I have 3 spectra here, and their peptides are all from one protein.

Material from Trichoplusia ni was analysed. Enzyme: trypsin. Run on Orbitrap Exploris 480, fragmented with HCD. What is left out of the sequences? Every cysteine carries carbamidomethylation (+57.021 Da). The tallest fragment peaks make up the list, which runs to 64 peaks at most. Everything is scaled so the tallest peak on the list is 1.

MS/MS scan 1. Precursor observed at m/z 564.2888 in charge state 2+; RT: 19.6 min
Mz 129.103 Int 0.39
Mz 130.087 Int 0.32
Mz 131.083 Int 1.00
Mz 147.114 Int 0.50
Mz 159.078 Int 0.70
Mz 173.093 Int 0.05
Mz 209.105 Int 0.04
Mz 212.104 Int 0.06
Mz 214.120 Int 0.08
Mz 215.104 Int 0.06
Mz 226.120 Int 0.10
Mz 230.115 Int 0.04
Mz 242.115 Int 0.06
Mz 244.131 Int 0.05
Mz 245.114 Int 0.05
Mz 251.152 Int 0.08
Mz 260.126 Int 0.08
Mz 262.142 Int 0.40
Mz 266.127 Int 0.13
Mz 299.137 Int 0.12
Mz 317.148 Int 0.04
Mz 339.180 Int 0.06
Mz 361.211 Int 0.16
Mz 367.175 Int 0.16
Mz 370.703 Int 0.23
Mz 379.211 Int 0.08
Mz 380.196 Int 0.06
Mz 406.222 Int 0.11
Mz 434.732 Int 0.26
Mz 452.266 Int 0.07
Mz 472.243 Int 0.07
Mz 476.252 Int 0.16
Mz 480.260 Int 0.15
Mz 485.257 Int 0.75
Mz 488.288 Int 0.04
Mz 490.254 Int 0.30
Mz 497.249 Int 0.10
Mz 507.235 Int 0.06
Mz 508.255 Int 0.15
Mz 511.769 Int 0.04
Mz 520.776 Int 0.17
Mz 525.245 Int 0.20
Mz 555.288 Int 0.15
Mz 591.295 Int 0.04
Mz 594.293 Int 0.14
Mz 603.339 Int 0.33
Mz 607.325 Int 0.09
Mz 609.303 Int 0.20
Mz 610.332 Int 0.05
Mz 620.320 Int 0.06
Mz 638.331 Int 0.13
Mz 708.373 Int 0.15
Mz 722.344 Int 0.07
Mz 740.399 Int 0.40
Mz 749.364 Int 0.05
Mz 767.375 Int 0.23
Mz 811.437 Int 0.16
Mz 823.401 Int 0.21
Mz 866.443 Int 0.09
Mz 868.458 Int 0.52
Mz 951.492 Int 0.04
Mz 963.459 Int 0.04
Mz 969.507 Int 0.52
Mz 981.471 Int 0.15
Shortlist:
1) SATGAHIEVDK (secure, 99%)
Identified fragments: 131.083 = a2+; 485.257 = y9++; 159.078 = b2+; 969.507 = y9+; 868.458 = y8+; 147.114 = y1+; 740.399 = y6+; 262.142 = y2+; 129.103 = y1-H2O+; 603.339 = y5+; 130.087 = y1-NH3+; 490.254 = y4+; 434.732 = y8++; 370.703 = y6++; 767.375 = b8+; 525.245 = b6+; 520.776 = y10++; 811.437 = y7+; 361.211 = y3+; 476.252 = y9-H2O++; 367.175 = internal TGAH; 555.288 = p-H2O++; 981.471 = b10+; 638.331 = b7+; 266.127 = internal GAH; 299.137 = b4-H2O+; 406.222 = y7++; 497.249 = a6+; 866.443 = b9+; 379.211 = internal GAHI; 260.126 = b3+; 251.152 = internal HI; 472.243 = y4-H2O+; 212.104 = internal ATG-H2O; 380.196 = internal HIE; 507.235 = b6-H2O+; 215.104 = internal VD; 620.320 = b7-H2O+; 242.115 = b3-H2O+; 244.131 = y2-H2O+; 610.332 = a7+; 749.364 = b8-H2O+; 173.093 = internal AT; 245.114 = y2-NH3+; 963.459 = b10-H2O+; 230.115 = internal ATG; 317.148 = b4+; 511.769 = y10-H2O++; 951.492 = y9-H2O+; 209.105 = internal AH

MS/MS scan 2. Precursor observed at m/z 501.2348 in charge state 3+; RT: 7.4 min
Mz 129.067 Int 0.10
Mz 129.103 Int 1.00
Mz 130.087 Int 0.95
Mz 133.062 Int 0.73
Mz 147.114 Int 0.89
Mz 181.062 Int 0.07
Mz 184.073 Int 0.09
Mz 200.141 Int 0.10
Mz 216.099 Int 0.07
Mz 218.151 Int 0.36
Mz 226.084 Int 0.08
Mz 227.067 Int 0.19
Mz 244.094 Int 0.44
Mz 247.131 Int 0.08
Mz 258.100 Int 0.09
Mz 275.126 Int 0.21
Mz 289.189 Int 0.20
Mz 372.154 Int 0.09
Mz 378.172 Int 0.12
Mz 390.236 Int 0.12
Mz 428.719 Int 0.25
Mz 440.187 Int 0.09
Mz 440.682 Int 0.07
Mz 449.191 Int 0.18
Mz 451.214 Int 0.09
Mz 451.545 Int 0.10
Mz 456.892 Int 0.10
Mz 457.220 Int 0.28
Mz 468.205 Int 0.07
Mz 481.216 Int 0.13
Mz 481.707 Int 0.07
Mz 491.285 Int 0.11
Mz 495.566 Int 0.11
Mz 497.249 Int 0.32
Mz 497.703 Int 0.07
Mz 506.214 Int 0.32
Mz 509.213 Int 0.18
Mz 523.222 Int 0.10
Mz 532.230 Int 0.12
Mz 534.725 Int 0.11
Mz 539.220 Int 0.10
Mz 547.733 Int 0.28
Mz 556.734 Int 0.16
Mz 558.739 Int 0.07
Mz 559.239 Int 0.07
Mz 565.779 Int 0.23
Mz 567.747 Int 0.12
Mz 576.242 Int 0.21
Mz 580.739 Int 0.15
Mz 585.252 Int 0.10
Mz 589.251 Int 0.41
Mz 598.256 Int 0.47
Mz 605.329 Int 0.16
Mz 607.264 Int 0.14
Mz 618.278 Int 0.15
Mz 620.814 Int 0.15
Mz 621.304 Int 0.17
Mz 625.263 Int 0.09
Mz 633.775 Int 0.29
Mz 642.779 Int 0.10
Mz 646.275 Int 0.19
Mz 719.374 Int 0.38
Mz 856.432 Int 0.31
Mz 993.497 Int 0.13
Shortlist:
1) DQQHHHNNTTAAK (secure, 99%)
Identified fragments: 129.103 = y1-H2O+; 130.087 = y1-NH3+; 147.114 = y1+; 598.256 = b10-H2O++; 244.094 = b2+; 719.374 = y7+; 218.151 = y2+; 497.249 = y9++; 506.214 = b8++; 856.432 = y8+; 633.775 = b11-H2O++; 547.733 = b9-H2O++; 428.719 = y8++; 565.779 = y10++; 275.126 = internal HH; 289.189 = y3+; 227.067 = b2-NH3+; 646.275 = b5+; 509.213 = b4+; 449.191 = b7++; 605.329 = y6+; 556.734 = b9++; 618.278 = a5+; 607.264 = b10++; 481.216 = a4+; 993.497 = y9+; 390.236 = y4+; 491.285 = y5+; 495.566 = p-NH3+++; 200.141 = y2-H2O+; 642.779 = b11++; 372.154 = b3+; 440.187 = b7-H2O++; 247.131 = internal HH-CO; 226.084 = b2-H2O+; 497.703 = b8-NH3++; 216.099 = a2+; 440.682 = b7-NH3++

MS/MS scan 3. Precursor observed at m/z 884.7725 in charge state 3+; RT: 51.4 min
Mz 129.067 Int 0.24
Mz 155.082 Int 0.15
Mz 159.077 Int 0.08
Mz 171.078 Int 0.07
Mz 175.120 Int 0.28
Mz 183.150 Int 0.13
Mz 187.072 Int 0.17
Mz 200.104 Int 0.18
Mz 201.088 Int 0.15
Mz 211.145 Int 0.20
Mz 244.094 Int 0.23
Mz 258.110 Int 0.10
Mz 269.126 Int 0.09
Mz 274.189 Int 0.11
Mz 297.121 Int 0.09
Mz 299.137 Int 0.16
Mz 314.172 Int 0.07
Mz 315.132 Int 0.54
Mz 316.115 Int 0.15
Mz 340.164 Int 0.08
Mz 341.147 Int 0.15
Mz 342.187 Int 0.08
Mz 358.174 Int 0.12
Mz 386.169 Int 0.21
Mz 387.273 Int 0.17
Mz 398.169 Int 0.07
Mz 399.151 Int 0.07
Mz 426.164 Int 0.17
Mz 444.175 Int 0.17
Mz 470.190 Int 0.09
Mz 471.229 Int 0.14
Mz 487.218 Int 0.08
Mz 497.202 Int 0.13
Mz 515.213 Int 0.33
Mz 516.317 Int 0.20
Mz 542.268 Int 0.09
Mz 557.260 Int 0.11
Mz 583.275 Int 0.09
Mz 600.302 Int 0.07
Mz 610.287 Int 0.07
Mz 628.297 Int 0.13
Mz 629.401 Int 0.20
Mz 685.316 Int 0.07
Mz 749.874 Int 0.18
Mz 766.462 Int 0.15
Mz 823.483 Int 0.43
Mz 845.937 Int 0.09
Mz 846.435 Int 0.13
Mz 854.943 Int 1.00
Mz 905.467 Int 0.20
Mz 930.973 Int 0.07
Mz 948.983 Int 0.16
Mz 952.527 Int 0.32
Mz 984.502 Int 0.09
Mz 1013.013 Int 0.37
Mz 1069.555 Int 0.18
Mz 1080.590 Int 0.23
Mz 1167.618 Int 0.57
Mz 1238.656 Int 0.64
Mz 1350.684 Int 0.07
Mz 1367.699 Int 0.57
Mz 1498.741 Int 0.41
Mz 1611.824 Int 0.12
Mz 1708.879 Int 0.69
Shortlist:
1) AGADAELGASTPLMEASQEGHLELVR (secure, 99%)
Identified fragments: 854.943 = y15++; 1708.879 = y15+; 1238.656 = y11+; 1167.618 = y10+; 1367.699 = y12+; 315.132 = b4+; 823.483 = y7+; 1498.741 = y13+; 1013.013 = y19++; 515.213 = b6+; 952.527 = y8+; 175.120 = y1+; 129.067 = b2+; 1080.590 = y9+; 244.094 = internal GAD; 386.169 = b5+; 516.317 = y4+; 905.467 = y16++; 629.401 = y5+; 211.145 = internal PL; 1069.555 = y20++; 200.104 = b3+; 749.874 = y13++; 387.273 = y3+; 187.072 = internal AD; 948.983 = y17++; 316.115 = internal DAE; 766.462 = y6+; 201.088 = internal AE; 471.229 = internal PLME; 628.297 = b7+; 183.150 = internal PL-CO; 497.202 = b6-H2O+; 846.435 = y15-NH3++; 1611.824 = y14+; 358.174 = a5+; 274.189 = y2+; 258.110 = internal QE; 297.121 = b4-H2O+; 845.937 = y15-H2O++; 984.502 = y18++; 542.268 = internal PLMEA; 159.077 = internal AS; 487.218 = a6+; 342.187 = internal PLM; 610.287 = b7-H2O+; 314.172 = internal AEL; 685.316 = b8+; 600.302 = a7+; 1350.684 = y12-NH3+

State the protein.
Ankyrin repeat domain-containing protein 17 isoform X1 (LOC113496677, A0A7E5VUF2).